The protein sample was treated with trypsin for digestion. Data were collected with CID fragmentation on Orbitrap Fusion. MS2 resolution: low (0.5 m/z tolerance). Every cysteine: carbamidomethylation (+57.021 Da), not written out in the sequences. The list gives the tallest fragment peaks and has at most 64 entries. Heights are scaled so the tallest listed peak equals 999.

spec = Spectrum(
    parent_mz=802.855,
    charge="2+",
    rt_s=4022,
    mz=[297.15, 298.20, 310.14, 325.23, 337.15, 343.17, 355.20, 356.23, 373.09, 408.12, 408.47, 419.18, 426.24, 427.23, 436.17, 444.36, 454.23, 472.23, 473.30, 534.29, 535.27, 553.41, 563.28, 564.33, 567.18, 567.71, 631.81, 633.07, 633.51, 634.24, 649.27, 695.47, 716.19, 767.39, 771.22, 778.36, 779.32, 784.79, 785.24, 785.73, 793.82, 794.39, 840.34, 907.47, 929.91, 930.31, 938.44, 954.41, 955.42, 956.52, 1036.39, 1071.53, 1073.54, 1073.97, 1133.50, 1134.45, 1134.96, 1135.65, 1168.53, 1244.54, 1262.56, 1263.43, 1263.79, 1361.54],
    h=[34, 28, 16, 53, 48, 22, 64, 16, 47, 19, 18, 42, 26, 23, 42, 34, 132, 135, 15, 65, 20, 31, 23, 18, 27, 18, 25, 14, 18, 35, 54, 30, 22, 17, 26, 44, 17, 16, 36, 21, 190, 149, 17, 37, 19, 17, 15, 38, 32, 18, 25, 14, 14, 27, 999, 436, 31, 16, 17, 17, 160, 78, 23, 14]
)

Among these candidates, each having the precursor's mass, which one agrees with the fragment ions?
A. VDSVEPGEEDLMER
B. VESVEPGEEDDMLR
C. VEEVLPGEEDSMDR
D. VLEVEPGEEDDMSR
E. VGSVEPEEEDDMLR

E. For the b and y ions, the match counts are 1 for A, 8 for B, 1 for C, 3 for D and 16 for E.

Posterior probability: 99%
Assigned peaks: 419.18 = y3; 534.29 = y4; 649.27 = y5; 778.36 = y6; 907.47 = y7; 1036.39 = y8; 1133.50 = y9; 567.18 = y9²⁺; 1262.56 = y10; 631.81 = y10²⁺; 343.17 = b4; 472.23 = b5; 325.23 = b4-H2O; 454.23 = b5-H2O; 938.44 = b9-H2O; 1168.53 = b11-H2O; 444.36 = a5; 793.82 = precursor-H2O²⁺; 473.30 = b5+i; 535.27 = y4+i; 779.32 = y6+i; 1134.45 = y9+i; 1263.43 = y10+i